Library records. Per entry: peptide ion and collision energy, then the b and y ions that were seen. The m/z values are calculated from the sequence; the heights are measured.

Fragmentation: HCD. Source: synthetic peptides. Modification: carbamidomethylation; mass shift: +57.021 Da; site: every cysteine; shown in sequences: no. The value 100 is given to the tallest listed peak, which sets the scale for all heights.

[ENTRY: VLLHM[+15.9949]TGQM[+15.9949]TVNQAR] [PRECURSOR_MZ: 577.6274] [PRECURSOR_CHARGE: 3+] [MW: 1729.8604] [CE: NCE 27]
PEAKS
175.119 (rel. int. 7) y1+
213.160 (rel. int. 18) b2+
246.156 (rel. int. 6) y2+
294.167 (rel. int. 2) y5++
326.244 (rel. int. 2) b3+
374.215 (rel. int. 11) y3+
418.208 (rel. int. 11) y7++
448.737 (rel. int. 17) b8++
463.303 (rel. int. 4) b4+
482.237 (rel. int. 2) y8++
488.258 (rel. int. 100) y4+
522.254 (rel. int. 24) b9++
572.778 (rel. int. 11) b10++
587.326 (rel. int. 52) y5+
610.338 (rel. int. 4) b5+
688.374 (rel. int. 61) y6+
703.319 (rel. int. 7) y12++
711.386 (rel. int. 8) b6+
743.363 (rel. int. 4) b13++
759.861 (rel. int. 20) y13++
768.407 (rel. int. 16) b7+
816.403 (rel. int. 8) y14++
835.409 (rel. int. 23) y7+
896.466 (rel. int. 32) b8+
963.468 (rel. int. 2) y8+
1043.501 (rel. int. 5) b9+
$$$$

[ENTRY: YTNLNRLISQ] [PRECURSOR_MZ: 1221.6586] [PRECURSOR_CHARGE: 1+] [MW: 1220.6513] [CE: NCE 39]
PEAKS
147.076 (rel. int. 8) y1+
234.108 (rel. int. 25) y2+
265.118 (rel. int. 35) b2+
347.193 (rel. int. 2) y3+
379.161 (rel. int. 100) b3+
492.245 (rel. int. 32) b4+
606.288 (rel. int. 14) b5+
616.378 (rel. int. 15) y5+
730.421 (rel. int. 9) y6+
762.389 (rel. int. 68) b6+
843.505 (rel. int. 9) y7+
875.473 (rel. int. 15) b7+
957.548 (rel. int. 7) y8+
988.557 (rel. int. 10) b8+
1058.595 (rel. int. 5) y9+
1075.589 (rel. int. 16) b9+
$$$$

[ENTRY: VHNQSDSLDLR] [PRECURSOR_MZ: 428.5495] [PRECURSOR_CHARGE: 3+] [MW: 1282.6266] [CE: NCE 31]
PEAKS
175.119 (rel. int. 17) y1+
237.135 (rel. int. 24) b2+
240.122 (rel. int. 2) b4++
258.661 (rel. int. 2) y4++
283.638 (rel. int. 2) b5++
288.203 (rel. int. 100) y2+
302.177 (rel. int. 1) y5++
341.151 (rel. int. 2) b6++
351.178 (rel. int. 14) b3+
384.667 (rel. int. 2) b7++
403.230 (rel. int. 78) y3+
479.236 (rel. int. 13) b4+
516.314 (rel. int. 22) y4+
566.268 (rel. int. 4) b5+
603.346 (rel. int. 42) y5+
681.295 (rel. int. 8) b6+
718.373 (rel. int. 16) y6+
768.327 (rel. int. 7) b7+
805.405 (rel. int. 2) y7+
$$$$

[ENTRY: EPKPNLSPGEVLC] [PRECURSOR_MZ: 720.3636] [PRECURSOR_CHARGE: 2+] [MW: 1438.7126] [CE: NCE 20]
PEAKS
179.048 (rel. int. 96) y1+
227.103 (rel. int. 1) b2+
292.133 (rel. int. 100) y2+
355.198 (rel. int. 4) b3+
391.201 (rel. int. 20) y3+
460.745 (rel. int. 1) b9++
520.244 (rel. int. 1) y4+
525.267 (rel. int. 6) b10++
566.293 (rel. int. 15) b5+
574.801 (rel. int. 27) b11++
577.265 (rel. int. 2) y5+
607.316 (rel. int. 1) y11++
631.343 (rel. int. 36) b12++
655.842 (rel. int. 2) y12++
674.318 (rel. int. 77) y6+
679.377 (rel. int. 8) b6+
761.350 (rel. int. 35) y7+
766.409 (rel. int. 17) b7+
874.434 (rel. int. 1) y8+
920.484 (rel. int. 1) b9+
1049.526 (rel. int. 9) b10+
1085.530 (rel. int. 6) y10+
1148.595 (rel. int. 28) b11+
1213.625 (rel. int. 1) y11+
1261.679 (rel. int. 23) b12+
$$$$

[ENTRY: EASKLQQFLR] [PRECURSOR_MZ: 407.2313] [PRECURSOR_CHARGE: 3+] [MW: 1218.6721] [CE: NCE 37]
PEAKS
175.119 (rel. int. 100) y1+
288.203 (rel. int. 66) y2+
435.271 (rel. int. 81) y3+
466.787 (rel. int. 6) y7++
510.303 (rel. int. 5) y8++
563.330 (rel. int. 46) y4+
691.389 (rel. int. 46) y5+
804.473 (rel. int. 57) y6+
$$$$

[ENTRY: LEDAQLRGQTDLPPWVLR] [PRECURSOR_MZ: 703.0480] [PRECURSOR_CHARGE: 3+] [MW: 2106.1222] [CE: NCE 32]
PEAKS
175.119 (rel. int. 23) y1+
243.134 (rel. int. 44) b2+
288.203 (rel. int. 6) y2+
335.705 (rel. int. 15) y5++
358.161 (rel. int. 19) b3+
384.232 (rel. int. 76) y6++
614.302 (rel. int. 13) b11++
670.404 (rel. int. 48) y5+
719.402 (rel. int. 13) y12++
767.456 (rel. int. 96) y6+
775.944 (rel. int. 13) y13++
826.442 (rel. int. 4) b7+
839.973 (rel. int. 13) y14++
875.492 (rel. int. 24) y15++
880.540 (rel. int. 17) y7+
933.005 (rel. int. 100) y16++
995.567 (rel. int. 5) y8+
997.526 (rel. int. 27) y17++
1227.596 (rel. int. 24) b11+
1340.680 (rel. int. 18) b12+
$$$$

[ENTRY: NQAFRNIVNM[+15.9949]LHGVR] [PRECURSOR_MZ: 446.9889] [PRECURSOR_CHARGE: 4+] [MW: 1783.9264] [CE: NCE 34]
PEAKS
175.119 (rel. int. 47) y1+
234.638 (rel. int. 40) y4++
243.109 (rel. int. 14) b2+
274.187 (rel. int. 6) y2+
291.180 (rel. int. 8) y5++
314.146 (rel. int. 4) b3+
331.209 (rel. int. 78) y3+
352.199 (rel. int. 2) y9+++
364.697 (rel. int. 12) y6++
421.719 (rel. int. 42) y7++
422.725 (rel. int. 11) b7++
442.247 (rel. int. 8) y11+++
468.268 (rel. int. 100) y4+
471.253 (rel. int. 26) y8++
472.259 (rel. int. 4) b8++
491.270 (rel. int. 41) y12+++
514.949 (rel. int. 17) y13+++
581.352 (rel. int. 33) y5+
617.315 (rel. int. 3) b5+
728.387 (rel. int. 6) y6+
731.358 (rel. int. 2) b6+
736.401 (rel. int. 2) y12++
842.430 (rel. int. 6) y7+
$$$$